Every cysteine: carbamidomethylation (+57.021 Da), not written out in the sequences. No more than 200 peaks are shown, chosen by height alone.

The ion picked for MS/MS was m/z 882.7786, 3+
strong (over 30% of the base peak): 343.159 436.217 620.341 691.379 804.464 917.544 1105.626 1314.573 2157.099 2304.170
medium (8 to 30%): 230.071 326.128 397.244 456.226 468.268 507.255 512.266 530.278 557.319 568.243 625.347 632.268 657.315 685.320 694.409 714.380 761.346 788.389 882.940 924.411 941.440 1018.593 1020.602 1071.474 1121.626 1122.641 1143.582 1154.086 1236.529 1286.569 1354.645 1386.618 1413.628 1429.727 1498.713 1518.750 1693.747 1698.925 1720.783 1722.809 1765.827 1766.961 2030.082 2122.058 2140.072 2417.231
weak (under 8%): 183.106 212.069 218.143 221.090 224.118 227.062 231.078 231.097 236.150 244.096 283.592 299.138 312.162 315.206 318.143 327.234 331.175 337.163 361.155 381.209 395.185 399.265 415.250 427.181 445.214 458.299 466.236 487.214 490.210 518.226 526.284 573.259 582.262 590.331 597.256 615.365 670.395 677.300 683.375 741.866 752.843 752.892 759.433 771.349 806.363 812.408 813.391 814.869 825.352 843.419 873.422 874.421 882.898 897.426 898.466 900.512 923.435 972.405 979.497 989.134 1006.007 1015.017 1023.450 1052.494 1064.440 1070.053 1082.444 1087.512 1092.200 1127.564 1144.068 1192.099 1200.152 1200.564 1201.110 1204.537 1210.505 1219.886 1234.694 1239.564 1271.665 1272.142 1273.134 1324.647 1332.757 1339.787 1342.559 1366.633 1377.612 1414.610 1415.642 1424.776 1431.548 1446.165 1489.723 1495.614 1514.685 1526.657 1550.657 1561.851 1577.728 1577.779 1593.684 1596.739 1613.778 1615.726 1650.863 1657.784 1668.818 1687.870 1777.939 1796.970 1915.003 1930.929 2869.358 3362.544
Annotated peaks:
212.069  b(2)-18
326.128  b(3)-17
343.159  b(3)
361.155  ASMA internal
436.217  y(4)
466.236  HTQV internal
507.255  y(5)
620.341  y(6)
691.379  y(7)
771.349  b(13)^2
804.464  y(8)
806.363  b(14)-17^2
814.869  b(14)^2
898.466  y(17)-17^2
900.512  y(9)-17
917.544  y(9)
1006.007  y(19)-17^2
1018.593  y(10)
1070.053  y(20)-18^2
1105.626  y(11)
1143.582  y(21)-18^2
1144.068  y(21)-17^2
1286.569  a(11)
1314.573  b(11)
1332.757  y(13)
1413.628  b(12)
1561.851  y(15)
1698.925  y(16)
2122.058  b(19)-18
2140.072  b(19)
2157.099  y(20)
2304.170  y(21)
2417.231  y(22)
Peptide candidates:
1. NDLFENTNHTQVQSTLLALASMAK [99%]
PTMs: none; Molecular formula: C113H184N32O39S; Precursor error: +0.8 ppm; Bonds covered: 15 of 23; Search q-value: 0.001; Source protein: Calponin-1 (Cnn1, Q08091); Residues: 109-132; Organism: Mus musculus; Cleavage: one end was not made by the enzyme

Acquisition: Taxonomy: Mus musculus. Sample details: material: sperm from caudal epididymis; time: 8 weeks old; multiplexed genotypes: Tmem232 knockout and wild type. The proteins had been digested by trypsin. The instrument in this experiment was timsTOF Pro. Fragment m/z values are singly charged equivalents where a charge could be assigned, and as recorded otherwise.